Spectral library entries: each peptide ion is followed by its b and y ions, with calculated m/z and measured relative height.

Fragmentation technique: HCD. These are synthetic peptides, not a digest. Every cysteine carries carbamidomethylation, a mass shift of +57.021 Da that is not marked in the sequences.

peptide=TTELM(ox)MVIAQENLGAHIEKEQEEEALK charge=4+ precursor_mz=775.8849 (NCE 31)
147.113 837 y1
203.103 475 b2
260.197 269 y2
331.234 232 y3
332.145 383 b3
445.229 274 b4
460.277 166 y4
537.606 145 y14^3
552.283 141 y9^2
589.319 265 y5
592.265 446 b5
613.315 117 y16^3
718.362 243 y6
722.694 294 y19^3
760.389 254 y20^3
777.394 245 y13^2
793.411 194 y21^3
805.905 798 y14^2
822.374 373 b7
846.420 312 y7
862.447 478 y15^2
919.468 593 y16^2
983.989 676 y17^2
1048.019 680 y18^2
1083.537 999 y19^2
1103.558 250 y9
1140.079 804 y20^2
1189.614 241 y21^2
1232.600 266 y10

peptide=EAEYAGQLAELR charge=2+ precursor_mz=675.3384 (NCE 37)
175.119 231 y1
201.087 383 b2
288.203 393 y2
330.130 227 b3
417.246 115 y3
488.283 252 y4
493.193 15 b4
564.230 8 b5
601.367 273 y5
621.251 3 b6
729.425 113 y6
749.310 3 b7
786.447 999 y7
857.484 784 y8
862.394 5 b8
1020.547 394 y9
1149.590 115 y10
1220.627 8 y11

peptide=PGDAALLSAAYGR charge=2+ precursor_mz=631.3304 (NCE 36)
155.081 141 b2
175.119 120 y1
232.140 55 y2
270.108 999 b3
341.146 406 b4
395.204 56 y3
412.183 350 b5
466.241 101 y4
525.267 112 b6
537.278 189 y5
624.310 724 y6
638.351 5 b7
737.394 831 y7
850.478 628 y8
921.515 425 y9
992.552 242 y10
1107.579 143 y11
1164.601 313 y12

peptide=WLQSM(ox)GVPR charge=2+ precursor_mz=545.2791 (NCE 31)
175.119 29 y1
272.172 999 y2
288.152 5 y5^2
300.171 175 b2
331.668 4 y6^2
371.240 20 y3
395.697 22 y7^2
428.262 133 y4
452.239 16 y8^2
515.261 5 b4
575.297 75 y5
662.329 392 y6
719.318 4 b6
790.388 657 y7
818.387 4 b7
903.472 222 y8

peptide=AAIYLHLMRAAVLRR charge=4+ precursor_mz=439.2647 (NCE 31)
143.081 83 b2
175.119 210 y1
256.166 29 b3
307.708 5 y5^2
331.220 7 y2
362.562 22 y9^3
408.249 349 y10^3
421.278 7 y7^2
445.943 393 y11^3
486.798 51 y8^2
500.298 999 y12^3
537.992 410 y13^3
543.340 151 y9^2
561.672 126 y14^3
611.869 254 y10^2
668.411 142 y11^2
749.943 98 y12^2

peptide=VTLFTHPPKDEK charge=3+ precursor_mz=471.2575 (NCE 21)
147.113 13 y1
201.123 206 b2
276.155 84 y2
357.195 35 y6^2
425.725 16 y7^2
476.248 65 y8^2
549.783 233 y9^2
568.809 85 b10^2
606.325 999 y10^2
616.330 5 y5
633.330 7 b11^2
656.848 572 y11^2
699.382 7 b6
713.383 76 y6
850.442 5 y7

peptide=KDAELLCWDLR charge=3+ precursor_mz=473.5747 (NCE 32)
175.119 241 y1
244.129 137 b2
288.203 785 y2
315.166 47 b3
375.174 122 y5^2
403.230 474 y3
444.209 176 b4
557.293 829 b5
589.309 999 y4
670.377 317 b6
749.340 872 y5
830.408 55 b7
862.424 62 y6

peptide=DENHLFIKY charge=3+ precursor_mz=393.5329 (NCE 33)
182.081 546 y1
245.077 80 b2
285.668 25 y4^2
310.176 999 y2
342.210 17 y5^2
410.739 64 y6^2
423.260 297 y3
467.761 60 y7^2
496.179 126 b4
570.329 153 y4
609.263 71 b5
683.413 56 y5

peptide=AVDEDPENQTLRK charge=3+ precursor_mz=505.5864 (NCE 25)
147.113 3 y1
171.113 131 b2
286.140 21 b3
303.214 9 y2
380.227 6 y6^2
415.182 3 b4
416.298 5 y3
493.275 336 y8^2
517.346 10 y4
530.209 5 b5
550.788 95 y9^2
615.310 119 y10^2
645.404 9 y5
672.823 999 y11^2
722.357 44 y12^2
759.447 13 y6
888.490 5 y7
985.543 32 y8
1100.569 7 y9

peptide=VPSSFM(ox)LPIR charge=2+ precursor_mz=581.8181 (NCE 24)
175.119 17 y1
197.128 74 b2
284.160 23 b3
371.193 12 b4
385.256 43 y3
396.725 10 y6^2
440.241 3 y7^2
483.758 27 y8^2
498.340 22 y4
518.261 9 b5
532.284 999 y9^2
645.375 38 y5
665.296 8 b6
778.380 17 b7
792.444 37 y6
879.476 58 y7
966.508 203 y8
988.517 9 b9
1063.560 45 y9

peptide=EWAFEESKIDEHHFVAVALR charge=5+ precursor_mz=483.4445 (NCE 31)
175.119 298 y1
180.124 38 y3^2
229.658 25 y4^2
288.203 270 y2
316.129 36 b2
359.240 999 y3
387.166 26 b3
456.774 77 y8^2
458.309 360 y4
512.288 11 y13^3
525.304 40 y9^2
529.346 351 y5
541.298 30 y14^3
584.313 10 y15^3
589.825 27 y10^2
618.283 42 b10^2
628.414 142 y6
647.339 71 y11^2
703.881 70 y12^2
767.928 13 y13^2
775.482 134 y7
912.541 39 y8
1293.670 8 y11

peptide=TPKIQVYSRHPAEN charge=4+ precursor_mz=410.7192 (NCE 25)
133.061 412 y1
199.108 37 b2
262.103 71 y2
284.676 36 b5^2
327.203 30 b3
333.140 12 y3
334.211 19 b6^2
358.542 10 b9^3
404.228 282 b10^3
415.742 11 b7^2
430.193 159 y4
436.579 89 b11^3
440.287 29 b4
460.258 366 b12^3
481.256 68 y12^3
487.228 61 y8^2
503.272 483 b13^3
513.607 999 y13^3
536.762 67 y9^2
537.309 104 b9^2
568.345 71 b5
600.791 34 y10^2
605.838 588 b10^2
657.333 121 y11^2
667.414 36 b6
689.883 32 b12^2
721.381 54 y12^2
810.385 17 y7
973.449 8 y8

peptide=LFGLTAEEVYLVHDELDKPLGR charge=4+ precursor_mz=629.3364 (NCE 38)
175.119 328 y1
261.160 451 b2
318.181 523 b3
343.203 63 y6^2
442.277 642 y4
521.780 81 y9^2
570.372 999 y5
590.309 972 y10^2
639.844 400 y11^2
685.399 286 y6
696.386 327 y12^2
777.917 480 y13^2
798.483 84 y7
827.452 369 y14^2
891.973 225 y15^2
927.526 220 y8
956.494 248 y16^2
992.013 218 y17^2
1042.537 558 y18^2
1042.553 558 y9
1179.612 491 y10
1278.680 209 y11
1391.764 87 y12